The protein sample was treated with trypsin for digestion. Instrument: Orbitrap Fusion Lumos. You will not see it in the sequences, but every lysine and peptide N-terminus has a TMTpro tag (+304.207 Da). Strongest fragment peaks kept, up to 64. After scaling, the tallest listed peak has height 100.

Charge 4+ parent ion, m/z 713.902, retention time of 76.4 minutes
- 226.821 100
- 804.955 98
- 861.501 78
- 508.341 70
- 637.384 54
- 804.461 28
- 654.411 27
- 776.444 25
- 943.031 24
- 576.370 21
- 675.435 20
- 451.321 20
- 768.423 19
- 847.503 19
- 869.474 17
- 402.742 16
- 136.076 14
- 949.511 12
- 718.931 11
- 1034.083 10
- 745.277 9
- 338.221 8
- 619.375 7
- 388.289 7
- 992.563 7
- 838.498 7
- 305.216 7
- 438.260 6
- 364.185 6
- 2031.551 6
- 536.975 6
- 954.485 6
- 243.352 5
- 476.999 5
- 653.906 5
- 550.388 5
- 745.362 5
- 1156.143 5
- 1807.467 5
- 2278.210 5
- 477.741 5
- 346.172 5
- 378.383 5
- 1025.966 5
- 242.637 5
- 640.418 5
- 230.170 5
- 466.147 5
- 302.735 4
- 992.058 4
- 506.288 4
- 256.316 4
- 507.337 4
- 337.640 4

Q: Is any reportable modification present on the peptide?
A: No, none.

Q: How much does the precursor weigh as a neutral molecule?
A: 2851.579 Da, from (m/z − 1.00728) × 4.

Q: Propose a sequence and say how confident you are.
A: VTAVEAKEDGIYVTMEGK
Estimated probability: 0.99

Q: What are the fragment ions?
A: y1 451.321; y2 508.341; y3 637.384; y4 768.423; y5 869.474; b3 576.370; b4 675.435; b7++ 654.411; b8++ 718.931; b9++ 776.444; b10++ 804.955; b11++ 861.501; b12++ 943.031; b13++ 992.563; y3-H2O 619.375; b14-H2O++ 1034.083; internal YVT 364.185; imm. Y 136.076; cleaved tag 305.216

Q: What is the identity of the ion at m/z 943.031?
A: Peak m/z 943.031 -> b12++: the first 12 residues (VTAVEAKEDGIY), charge 2+.

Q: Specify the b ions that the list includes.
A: b3, b4, b7, b8, b9, b10, b11, b12 and b13.